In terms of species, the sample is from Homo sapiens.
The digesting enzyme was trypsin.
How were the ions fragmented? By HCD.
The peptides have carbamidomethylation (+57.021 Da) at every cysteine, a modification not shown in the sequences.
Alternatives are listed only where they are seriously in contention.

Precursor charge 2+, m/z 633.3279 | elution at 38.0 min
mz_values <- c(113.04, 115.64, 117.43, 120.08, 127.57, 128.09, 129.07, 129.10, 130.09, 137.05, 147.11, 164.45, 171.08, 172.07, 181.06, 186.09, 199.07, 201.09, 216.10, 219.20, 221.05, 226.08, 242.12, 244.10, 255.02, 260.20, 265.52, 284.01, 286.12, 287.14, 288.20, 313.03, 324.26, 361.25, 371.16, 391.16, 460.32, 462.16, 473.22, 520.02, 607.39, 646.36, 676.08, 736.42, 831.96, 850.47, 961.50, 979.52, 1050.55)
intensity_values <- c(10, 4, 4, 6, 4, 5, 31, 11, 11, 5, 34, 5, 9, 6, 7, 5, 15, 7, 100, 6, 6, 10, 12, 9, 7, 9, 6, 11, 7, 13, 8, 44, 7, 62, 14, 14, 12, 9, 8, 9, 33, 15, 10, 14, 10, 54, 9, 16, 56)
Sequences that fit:
* TNAENEFVTIK, probability 90%
Chemical formula: C55H88N14O20 | Error: +8.9 ppm | Order taken from the database: T1-N2
Peaks accounted for: b2 216.10, y3 361.25, y9 1050.55, y7 850.47, y1 147.11, y5 607.39, y8 979.52, b2-NH3 199.07, y6 736.42, internal NEF 391.16, b3 287.14, y4 460.32, y1-H2O 129.10, y1-NH3 130.09, internal EN-H2O 226.08, internal EN 244.10, y2 260.20, y8-H2O 961.50, internal AE 201.09, F immonium 120.08